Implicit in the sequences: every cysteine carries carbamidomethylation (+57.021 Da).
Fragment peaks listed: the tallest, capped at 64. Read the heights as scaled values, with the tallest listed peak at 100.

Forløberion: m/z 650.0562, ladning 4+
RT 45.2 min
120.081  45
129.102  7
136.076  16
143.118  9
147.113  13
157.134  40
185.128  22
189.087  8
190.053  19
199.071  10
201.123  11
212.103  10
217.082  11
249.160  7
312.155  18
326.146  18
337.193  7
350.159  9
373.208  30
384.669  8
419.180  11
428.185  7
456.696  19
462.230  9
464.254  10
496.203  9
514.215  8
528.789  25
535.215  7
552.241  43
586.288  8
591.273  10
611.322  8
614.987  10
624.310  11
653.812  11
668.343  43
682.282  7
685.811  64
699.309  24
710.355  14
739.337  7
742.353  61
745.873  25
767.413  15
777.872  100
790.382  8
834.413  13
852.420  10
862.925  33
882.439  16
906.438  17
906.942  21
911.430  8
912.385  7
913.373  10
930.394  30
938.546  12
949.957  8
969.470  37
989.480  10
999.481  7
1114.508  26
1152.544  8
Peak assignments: y13++ = 777.872, y11++ = 685.811, y12++ = 742.353, imm. F = 120.081, b5 = 552.241, int LA-CO = 157.134, y15++ = 862.925, b9 = 930.394, y3 = 373.208, b11 = 1114.508, y13-CH4SO++ = 745.873, b6 = 699.309, int LA = 185.128, y16++ 13C = 906.942, b3 = 326.146, y16++ = 906.438, imm. Y = 136.076, y12-CH4SO++ = 710.355, y14++ = 834.413, y1 = 147.113, y11-CH4SO++ = 653.812, y5 = 624.310, b9-NH3 = 913.373, y8 = 989.480, b2 = 212.103, y7 = 852.420, y17++ = 949.957, y9 = 1152.544, b9-H2O = 912.385, y6 = 739.337, b6-NH3 = 682.282, y1-H2O = 129.102, b5-NH3 = 535.215
Best candidate: PNNPEFSSGLAIAM(ox)YHLDNHPEK (confidence 99%)
Modifications: oxidation on M14 | Chemical formula: C114H169N31O37S | Error: -2.3 ppm | Share of listed intensity explained: 66% | Bond coverage: 17 of 22 | Organism: Homo sapiens

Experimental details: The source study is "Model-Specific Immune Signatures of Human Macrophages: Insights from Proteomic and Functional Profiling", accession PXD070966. The sample under study is from Homo sapiens. Cells lysed in RIPA buffer with protease and phosphatase inhibitors; 25 µg protein digested with the iST kit (trypsin, 2 h) on a PreON robot; label-free LC-MS/MS on an Orbitrap Exploris 480. Conditions of this sample: material: PBMC-derived macrophages; treatment: IFN-gamma; dose: 10 ng/mL; time: 48 h; medium: RPMI-1640 with 5% human serum and M-CSF. Proteolysis was carried out with trypsin. Fragmentation: HCD; instrument: Orbitrap Exploris 480.